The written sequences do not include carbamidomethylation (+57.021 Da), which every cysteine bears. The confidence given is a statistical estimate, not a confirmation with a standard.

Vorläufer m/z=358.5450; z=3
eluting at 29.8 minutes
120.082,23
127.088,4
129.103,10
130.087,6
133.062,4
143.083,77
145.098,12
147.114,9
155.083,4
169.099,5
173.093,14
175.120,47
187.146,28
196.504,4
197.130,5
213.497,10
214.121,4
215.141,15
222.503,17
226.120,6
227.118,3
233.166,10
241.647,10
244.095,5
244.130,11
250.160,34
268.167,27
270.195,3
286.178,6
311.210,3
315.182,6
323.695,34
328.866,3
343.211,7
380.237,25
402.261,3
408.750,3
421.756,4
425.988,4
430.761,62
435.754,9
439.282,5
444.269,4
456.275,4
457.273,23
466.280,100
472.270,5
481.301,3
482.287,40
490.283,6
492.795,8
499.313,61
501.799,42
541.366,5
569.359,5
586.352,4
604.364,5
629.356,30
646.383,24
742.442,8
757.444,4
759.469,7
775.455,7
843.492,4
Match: AAATLFPARR [0.99]
Formula: C48H80N16O12
Mass error: -0.9 ppm
Protein match: Eukaryotic translation initiation factor 3 subunit A (LOC113502878, A0A7E5WI27)
Location: 537-546
Taxon: Trichoplusia ni
Neutral mass: 1072.613 Da
Order taken from the database: A8-R9
Peak annotations: y8++ (466.280); b2+ (143.083); y7++ (430.761); y4+ (499.313); y1+ (175.120); y9++ (501.799); y4-NH3+ (482.287); y4++ (250.160); y5++ (323.695); y5-NH3+ (629.356); int TL-CO (187.146); int ATL-H2O (268.167); y6++ (380.237); y5+ (646.383); imm(F) (120.082); y8-H2O++ (457.273); int TL (215.141); int AT (173.093); int AT-CO (145.098); int AAT (244.130); y4-NH3++ (241.647); y6-NH3+ (742.442); y9-H2O++ (492.795); y6+ (759.469); y5-NH3++ (315.182); int ATL (286.178); int AAT-H2O (226.120); int FPAR (472.270); int PA (169.099); int TL-H2O (197.130); b3+ (214.121); y7-H2O++ (421.756); int AT-H2O (155.083); y7-NH3+ (843.492); y4-H2O+ (481.301); y3+ (402.261)

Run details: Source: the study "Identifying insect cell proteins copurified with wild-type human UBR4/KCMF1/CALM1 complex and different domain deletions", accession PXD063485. The specimen is from Trichoplusia ni. Conditions of this sample: strain: High Five cells; material: purified recombinant human UBR4/KCMF1/CALM1 complex with copurified insect proteins; extract: HisTrap affinity and size-exclusion purification. Proteins were subjected to digestion with trypsin. Spectra were acquired by HCD fragmentation; the instrument was Orbitrap Exploris 480.